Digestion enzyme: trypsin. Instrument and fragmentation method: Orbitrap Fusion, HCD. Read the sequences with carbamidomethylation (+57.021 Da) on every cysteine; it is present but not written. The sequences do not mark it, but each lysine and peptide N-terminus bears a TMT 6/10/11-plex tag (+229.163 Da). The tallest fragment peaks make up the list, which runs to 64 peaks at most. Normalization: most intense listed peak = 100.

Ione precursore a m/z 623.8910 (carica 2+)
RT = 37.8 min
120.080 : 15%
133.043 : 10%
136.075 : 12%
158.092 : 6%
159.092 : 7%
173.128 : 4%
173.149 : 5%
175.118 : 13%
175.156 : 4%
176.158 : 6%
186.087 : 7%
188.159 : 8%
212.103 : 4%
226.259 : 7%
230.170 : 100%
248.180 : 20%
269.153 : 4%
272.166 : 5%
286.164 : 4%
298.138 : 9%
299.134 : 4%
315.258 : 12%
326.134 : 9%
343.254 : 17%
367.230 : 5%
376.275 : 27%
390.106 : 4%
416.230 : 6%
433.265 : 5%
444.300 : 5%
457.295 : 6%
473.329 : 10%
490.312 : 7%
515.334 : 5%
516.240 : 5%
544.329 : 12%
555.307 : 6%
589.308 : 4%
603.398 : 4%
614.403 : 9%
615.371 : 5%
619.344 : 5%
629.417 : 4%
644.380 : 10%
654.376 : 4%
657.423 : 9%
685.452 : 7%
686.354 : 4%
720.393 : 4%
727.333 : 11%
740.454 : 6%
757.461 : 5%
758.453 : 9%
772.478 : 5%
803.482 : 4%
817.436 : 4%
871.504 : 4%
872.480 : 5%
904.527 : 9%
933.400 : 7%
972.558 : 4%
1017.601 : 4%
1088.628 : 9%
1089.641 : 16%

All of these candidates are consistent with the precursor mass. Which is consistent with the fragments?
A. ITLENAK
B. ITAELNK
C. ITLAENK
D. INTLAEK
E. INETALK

B fits best. Looking at matched b and y ions, we get 6 for A, 11 for B, 8 for C, 5 for D and 5 for E.

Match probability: 0.99
Peak labels: 230.170: intact tag; 315.258: a1; 343.254: b1; 376.275: y1; 444.300: b2; 490.312: y2; 515.334: b3; 603.398: y3; 615.371: p-NH3++; 644.380: b4; 757.461: b5; 803.482: y5; 871.504: b6; 904.527: y6